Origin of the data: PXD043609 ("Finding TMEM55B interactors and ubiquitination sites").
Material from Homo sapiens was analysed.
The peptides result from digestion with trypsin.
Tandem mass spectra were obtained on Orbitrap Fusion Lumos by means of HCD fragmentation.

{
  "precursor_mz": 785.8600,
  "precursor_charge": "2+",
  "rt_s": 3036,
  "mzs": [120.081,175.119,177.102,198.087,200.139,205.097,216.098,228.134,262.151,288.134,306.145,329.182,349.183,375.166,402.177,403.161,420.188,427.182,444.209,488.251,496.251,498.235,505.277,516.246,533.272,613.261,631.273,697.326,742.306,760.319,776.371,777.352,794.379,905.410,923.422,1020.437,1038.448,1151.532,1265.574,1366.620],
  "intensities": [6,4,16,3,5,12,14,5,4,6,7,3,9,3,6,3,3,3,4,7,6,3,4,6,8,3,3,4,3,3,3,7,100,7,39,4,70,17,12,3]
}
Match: GFTNLDEPSNFSSR - 0.99
Modified residues: none
Chemical formula: C67H99N19O25
Precursor mass error: -0.3 ppm
Share of listed intensity explained: 93%
Protein: [F-actin]-monooxygenase MICAL2 (MICAL2, O94851)
Organism: Homo sapiens
Neutral mass: 1569.705 Da
Stretches of unproven order: G1-F2, S9-N10
Fragment annotation: y1+ +R = 175.119 | y2+ +S = 262.151 | y3+ +S = 349.183 | y4+ +F = 496.251 | y6+ +SN = 697.326 | y7+ +P = 794.379 | y8+ +E = 923.422 | y9+ +D = 1038.448 | y10+ +L = 1151.532 | y11+ +N = 1265.574 | y12+ +T = 1366.620 | b2+ +GF = 205.097 | b3+ +T = 306.145 | b4+ +N = 420.188 | b5+ +L = 533.272 | y7-H2O+ = 776.371 | y8-H2O+ = 905.410 | y9-H2O+ = 1020.437 | b3-H2O+ = 288.134 | b4-H2O+ = 402.177 | b4-NH3+ = 403.161 | b5-NH3+ = 516.246 | b6-NH3+ = 631.273 | b7-NH3+ = 760.319 | a2+ = 177.102 | a5+ = 505.277 | internal-TN-H2O = 198.087 | internal-NL-CO = 200.139 | internal-TN = 216.098 | internal-NL = 228.134 | internal-TNL = 329.182 | internal-TNLD = 444.209 | immonium F = 120.081